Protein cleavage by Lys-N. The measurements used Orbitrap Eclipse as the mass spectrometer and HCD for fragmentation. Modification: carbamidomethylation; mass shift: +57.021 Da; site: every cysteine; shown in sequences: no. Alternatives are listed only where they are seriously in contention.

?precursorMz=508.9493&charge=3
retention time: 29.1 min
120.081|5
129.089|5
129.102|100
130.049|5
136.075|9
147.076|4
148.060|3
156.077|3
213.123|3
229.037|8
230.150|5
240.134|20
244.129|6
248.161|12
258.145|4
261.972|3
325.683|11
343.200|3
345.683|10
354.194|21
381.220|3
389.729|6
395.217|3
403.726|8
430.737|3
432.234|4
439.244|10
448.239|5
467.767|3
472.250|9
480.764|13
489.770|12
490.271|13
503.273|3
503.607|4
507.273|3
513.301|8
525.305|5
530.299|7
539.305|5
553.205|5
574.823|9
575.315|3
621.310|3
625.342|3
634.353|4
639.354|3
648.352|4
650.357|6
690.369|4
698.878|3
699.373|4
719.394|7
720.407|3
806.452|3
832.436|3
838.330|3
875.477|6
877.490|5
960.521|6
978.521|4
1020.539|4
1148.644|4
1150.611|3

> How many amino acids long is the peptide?
It contains 15 residues.

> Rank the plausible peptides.
KEGVVHGVATVAEKT, 0.99

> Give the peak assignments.
mz,ion
248.161,y2
448.239,y4
648.352,y6
719.394,y7
875.477,y9
634.353,y13++
698.878,y14++
258.145,b2
513.301,b5
650.357,b6
325.683,b6++
354.194,b7++
806.452,b8
403.726,b8++
877.490,b9
439.244,b9++
978.521,b10
489.770,b10++
539.305,b11++
1148.644,b12
574.823,b12++
639.354,b13++
625.342,y13-H2O++
240.134,b2-H2O
690.369,b7-NH3
345.683,b7-NH3++
395.217,b8-NH3++
430.737,b9-NH3++
960.521,b10-H2O
480.764,b10-H2O++
530.299,b11-H2O++
230.150,a2
503.273,p-NH3+++
490.271,b10++ isotope
503.607,p-NH3+++ isotope

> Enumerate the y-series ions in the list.
y2, y4, y6, y7, y9, y13 and y14.

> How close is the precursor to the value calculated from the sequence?
-3.1 ppm, based on a calculated m/z of 508.9509.

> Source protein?
Alpha-synuclein (SNCA, P37840), residues 45 to 59.